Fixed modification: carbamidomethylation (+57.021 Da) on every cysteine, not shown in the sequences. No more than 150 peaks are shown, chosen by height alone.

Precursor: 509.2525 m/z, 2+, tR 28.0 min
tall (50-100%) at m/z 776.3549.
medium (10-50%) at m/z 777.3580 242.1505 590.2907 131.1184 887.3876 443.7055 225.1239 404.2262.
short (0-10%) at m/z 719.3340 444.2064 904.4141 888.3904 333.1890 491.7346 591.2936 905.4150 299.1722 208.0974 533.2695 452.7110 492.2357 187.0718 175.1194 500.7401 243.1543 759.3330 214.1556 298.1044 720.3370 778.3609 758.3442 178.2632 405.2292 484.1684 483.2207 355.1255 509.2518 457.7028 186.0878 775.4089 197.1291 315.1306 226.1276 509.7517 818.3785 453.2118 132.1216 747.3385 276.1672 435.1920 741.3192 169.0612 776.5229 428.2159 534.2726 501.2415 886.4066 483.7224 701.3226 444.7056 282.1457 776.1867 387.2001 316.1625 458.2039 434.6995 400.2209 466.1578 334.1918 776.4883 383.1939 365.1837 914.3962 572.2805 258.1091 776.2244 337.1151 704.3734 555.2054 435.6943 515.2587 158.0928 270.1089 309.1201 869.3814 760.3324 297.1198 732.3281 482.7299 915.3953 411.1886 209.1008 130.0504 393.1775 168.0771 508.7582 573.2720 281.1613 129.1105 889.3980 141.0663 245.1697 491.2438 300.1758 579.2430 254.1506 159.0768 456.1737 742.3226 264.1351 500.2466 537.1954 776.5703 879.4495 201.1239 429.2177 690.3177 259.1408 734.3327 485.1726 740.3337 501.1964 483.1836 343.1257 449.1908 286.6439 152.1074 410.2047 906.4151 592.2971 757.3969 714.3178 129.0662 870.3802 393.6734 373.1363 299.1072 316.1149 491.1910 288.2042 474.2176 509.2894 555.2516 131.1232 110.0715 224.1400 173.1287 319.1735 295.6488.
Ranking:
1) LQGEGEAGTR [0.99]
Modified residues: none; Molecular formula: C40H68N14O17; Explained intensity: 74%; Protein match: Chaperone protein DnaJ (dnaJ, Q2KDW7); Taxon: Rhizobium etli; Neutral mass: 1016.490 Da; Order not shown by the fragments: none
Annotation: y8 = 776.3549; b2 = 242.1505; y6 = 590.2907; y9-NH3 = 887.3876; y9-H2O(2+) = 443.7055; b2-NH3 = 225.1239; y4 = 404.2262; y7 = 719.3340; y9-H2O(2+)+i = 444.2064; y9 = 904.4141; y9-NH3+i = 888.3904; y3 = 333.1890; y6+i = 591.2936; y9+i = 905.4150; b3 = 299.1722; y5 = 533.2695; y9(2+) = 452.7110; internal GE = 187.0718; y1 = 175.1194; p-NH3(2+) = 500.7401; b2+i = 243.1543; y8-NH3 = 759.3330; a2 = 214.1556; internal EGE-H2O = 298.1044; y7+i = 720.3370; y8-H2O = 758.3442; y4+i = 405.2292; p(2+) = 509.2518; internal QG = 186.0878; internal QGE = 315.1306; b2-NH3+i = 226.1276; p(2+)+i = 509.7517; y9(2+)+i = 453.2118; y2 = 276.1672; internal GE-H2O = 169.0612; b4 = 428.2159; y5+i = 534.2726; p-NH3(2+)+i = 501.2415; y9-H2O = 886.4066; y7-H2O = 701.3226; y9-H2O(2+)+2i = 444.7056; b3-NH3 = 282.1457; y4-NH3 = 387.2001; y3-NH3 = 316.1625; a4 = 400.2209; y3+i = 334.1918; y6-H2O = 572.2805; internal GEA = 258.1091; y5-H2O = 515.2587; y1-NH3 = 158.0928; y8-NH3+i = 760.3324; internal QGE-H2O = 297.1198; b4-NH3 = 411.1886; b3-H2O = 281.1613; y9-NH3+2i = 889.3980; internal GT-H2O = 141.0663; b3+i = 300.1758; internal GT = 159.0768; p-H2O(2+) = 500.2466; b4+i = 429.2177; y2-NH3 = 259.1408; y6-H2O(2+) = 286.6439; b4-H2O = 410.2047; y9+2i = 906.4151; y6+2i = 592.2971; internal AG = 129.0662; internal GEGE = 373.1363; internal EGE-H2O+i = 299.1072; internal EGE = 316.1149; b2-H2O = 224.1400; y6(2+) = 295.6488

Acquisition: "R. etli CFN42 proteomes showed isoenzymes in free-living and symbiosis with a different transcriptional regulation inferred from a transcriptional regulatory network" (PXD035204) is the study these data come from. Origin (species): Rhizobium etli CFN 42. Conditions of this sample: strain: CFN42; material: free-living cells; setting: free-living culture; time: 6 h growth; medium: minimal medium with ammonium chloride and succinate. Proteolytic enzyme: trypsin. Instrument: LTQ (fragmentation by HCD).